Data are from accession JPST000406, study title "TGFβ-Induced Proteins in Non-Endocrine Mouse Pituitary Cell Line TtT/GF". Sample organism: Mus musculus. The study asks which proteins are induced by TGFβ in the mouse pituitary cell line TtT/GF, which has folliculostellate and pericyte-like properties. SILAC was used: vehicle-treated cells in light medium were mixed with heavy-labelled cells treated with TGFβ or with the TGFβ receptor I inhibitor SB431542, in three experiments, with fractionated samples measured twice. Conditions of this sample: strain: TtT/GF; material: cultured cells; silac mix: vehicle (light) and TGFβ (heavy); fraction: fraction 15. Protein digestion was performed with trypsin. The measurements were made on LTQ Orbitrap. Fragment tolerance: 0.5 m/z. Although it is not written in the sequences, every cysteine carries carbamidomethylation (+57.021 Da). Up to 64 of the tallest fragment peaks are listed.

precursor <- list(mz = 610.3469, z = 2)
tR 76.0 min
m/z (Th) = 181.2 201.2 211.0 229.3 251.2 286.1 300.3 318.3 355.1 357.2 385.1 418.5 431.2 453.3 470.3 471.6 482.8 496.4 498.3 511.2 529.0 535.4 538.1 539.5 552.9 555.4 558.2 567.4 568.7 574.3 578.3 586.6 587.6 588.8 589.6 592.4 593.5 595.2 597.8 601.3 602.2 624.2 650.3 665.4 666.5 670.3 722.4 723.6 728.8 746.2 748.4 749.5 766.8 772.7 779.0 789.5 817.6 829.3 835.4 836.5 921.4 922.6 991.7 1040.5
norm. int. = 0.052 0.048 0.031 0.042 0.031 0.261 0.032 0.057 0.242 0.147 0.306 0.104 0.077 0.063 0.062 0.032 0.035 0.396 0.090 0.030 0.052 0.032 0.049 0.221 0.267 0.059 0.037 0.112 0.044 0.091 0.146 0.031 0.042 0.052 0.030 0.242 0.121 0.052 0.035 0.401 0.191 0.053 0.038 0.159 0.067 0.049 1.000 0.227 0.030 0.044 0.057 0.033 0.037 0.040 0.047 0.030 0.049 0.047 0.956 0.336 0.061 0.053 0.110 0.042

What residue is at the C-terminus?
Arginine, R.

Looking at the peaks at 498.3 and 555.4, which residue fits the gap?
With a residue mass of 57.0, glycine (G) matches the gap of 57.1.

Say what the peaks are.
181.2 (y1 +R[+6.0201]), 318.3 (y2 +H), 431.2 (y3 +I), 578.3 (y4 +F), 665.4 (y5 +S), 722.4 (y6 +G), 835.4 (y7 +L), 418.5 (y7++), 991.7 (y9 +GV), 496.4 (y9++), 552.9 (y10++ +L), 286.1 (b3 +DLG), 385.1 (b4 +V), 498.3 (b5 +L), 555.4 (b6 +G), 789.5 (b8 +SF), 211.0 (b2-H2O), 201.2 (a2), 357.2 (a4), 470.3 (a5), 601.3 (precursor-H2O++), 666.5 (y5 iso1), 723.6 (y6 iso1), 836.5 (y7 iso1)

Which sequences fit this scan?
DLGVLGSFIHR[+6.0201]
Posterior probability: 99%
Next best: n/a